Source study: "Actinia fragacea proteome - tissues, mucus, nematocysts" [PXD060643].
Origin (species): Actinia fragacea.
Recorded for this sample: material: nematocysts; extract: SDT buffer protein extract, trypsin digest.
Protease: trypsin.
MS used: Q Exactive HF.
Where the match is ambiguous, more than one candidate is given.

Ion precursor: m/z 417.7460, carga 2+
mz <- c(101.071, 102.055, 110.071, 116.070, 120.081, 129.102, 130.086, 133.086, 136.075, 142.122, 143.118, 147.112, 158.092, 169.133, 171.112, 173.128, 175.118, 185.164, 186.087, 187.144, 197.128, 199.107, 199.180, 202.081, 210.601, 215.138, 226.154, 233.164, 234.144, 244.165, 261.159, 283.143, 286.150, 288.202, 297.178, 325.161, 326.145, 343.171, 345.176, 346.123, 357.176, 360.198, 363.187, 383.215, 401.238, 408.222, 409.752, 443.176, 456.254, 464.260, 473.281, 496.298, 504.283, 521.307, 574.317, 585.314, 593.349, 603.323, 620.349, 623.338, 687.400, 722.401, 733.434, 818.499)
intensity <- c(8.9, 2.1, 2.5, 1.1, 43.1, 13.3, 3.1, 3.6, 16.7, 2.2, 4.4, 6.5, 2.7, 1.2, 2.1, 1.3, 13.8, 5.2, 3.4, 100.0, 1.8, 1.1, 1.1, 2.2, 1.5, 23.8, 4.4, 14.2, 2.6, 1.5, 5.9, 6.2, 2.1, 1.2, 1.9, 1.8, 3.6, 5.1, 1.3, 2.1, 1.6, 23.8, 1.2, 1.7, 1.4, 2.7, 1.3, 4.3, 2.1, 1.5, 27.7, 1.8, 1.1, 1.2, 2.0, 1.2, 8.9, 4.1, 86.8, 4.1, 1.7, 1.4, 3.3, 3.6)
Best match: TLFLGQR
Confidence: very high
PTMs: none
Elemental formula: C38H63N11O10
Monoisotopic mass: 833.4759 Da
Matched intensity: 74%
Cleavages seen: 5 of 6
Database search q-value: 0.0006
From protein: Core histone macro-H2A.1-like (LOC116294174, A0A6P8HPR2)
Protein positions: 193-199
Measured neutral mass: 833.477 Da
Residues whose order the peaks leave open: G5-Q6
Explained peaks: 175.118 [y(1)], 360.198 [y(3)], 473.281 [y(4)], 620.349 [y(5)], 733.434 [y(6)], 215.138 [b(2)], 158.092 [y(1)-NH3], 286.150 [y(2)-NH3], 343.171 [y(3)-NH3], 456.254 [y(4)-NH3], 603.323 [y(5)-NH3], 197.128 [b(2)-H2O], 187.144 [a(2)], 143.118 [LG-CO internal], 171.112 [LG internal], 186.087 [GQ internal], 233.164 [LF-CO internal], 261.159 [LF internal], 101.071 [imm(Q)], 120.081 [imm(F)]
Probably mixed in: FYPTEDVPKPLAHR, charge 4, m/z 418.22; its peaks: 383.215 [y(3)], 496.298 [y(4)], 593.349 [y(5)], 818.499 [y(7)]